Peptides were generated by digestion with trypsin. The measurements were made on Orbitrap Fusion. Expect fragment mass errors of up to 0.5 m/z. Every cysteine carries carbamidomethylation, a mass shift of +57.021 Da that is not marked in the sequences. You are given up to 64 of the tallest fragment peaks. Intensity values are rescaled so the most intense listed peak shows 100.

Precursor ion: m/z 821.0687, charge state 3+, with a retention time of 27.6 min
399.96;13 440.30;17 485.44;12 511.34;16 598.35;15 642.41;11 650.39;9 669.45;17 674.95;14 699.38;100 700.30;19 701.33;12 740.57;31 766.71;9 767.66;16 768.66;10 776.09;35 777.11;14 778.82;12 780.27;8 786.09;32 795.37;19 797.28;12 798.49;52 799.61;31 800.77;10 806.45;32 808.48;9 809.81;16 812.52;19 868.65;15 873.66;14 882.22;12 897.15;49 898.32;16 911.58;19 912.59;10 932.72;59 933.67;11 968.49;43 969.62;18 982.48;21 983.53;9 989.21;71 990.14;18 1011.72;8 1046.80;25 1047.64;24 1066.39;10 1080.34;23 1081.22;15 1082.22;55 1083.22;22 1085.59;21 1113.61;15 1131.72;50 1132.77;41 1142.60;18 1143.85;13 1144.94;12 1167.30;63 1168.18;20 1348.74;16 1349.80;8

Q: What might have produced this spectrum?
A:
1. KAVADIAGNAAMGCYGLVGMAHQR - 0.99

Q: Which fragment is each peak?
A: {"440.30": "y3", "511.34": "y4", "642.41": "y5", "699.38": "y6", "798.49": "y7", "399.96": "y7 2+", "968.49": "y9", "1348.74": "y12", "674.95": "y12 2+", "740.57": "y13 2+", "868.65": "y16 2+", "897.15": "y17 2+", "932.72": "y18 2+", "989.21": "y19 2+", "1046.80": "y20 2+", "1082.22": "y21 2+", "1167.30": "y23 2+", "485.44": "b5", "669.45": "b7", "1113.61": "b12", "882.22": "b18 2+", "1011.72": "b21 2+", "1080.34": "b22 2+", "812.52": "a9", "598.35": "b6 or y17 3+", "776.09": "y14 2+ or b16 2+", "911.58": "y8 or b10", "1131.72": "y10 or y22 2+", "700.30": "y6 isotope", "799.61": "y7 isotope", "969.62": "y9 isotope", "1349.80": "y12 isotope"}

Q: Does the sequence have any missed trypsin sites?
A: 1: after K1.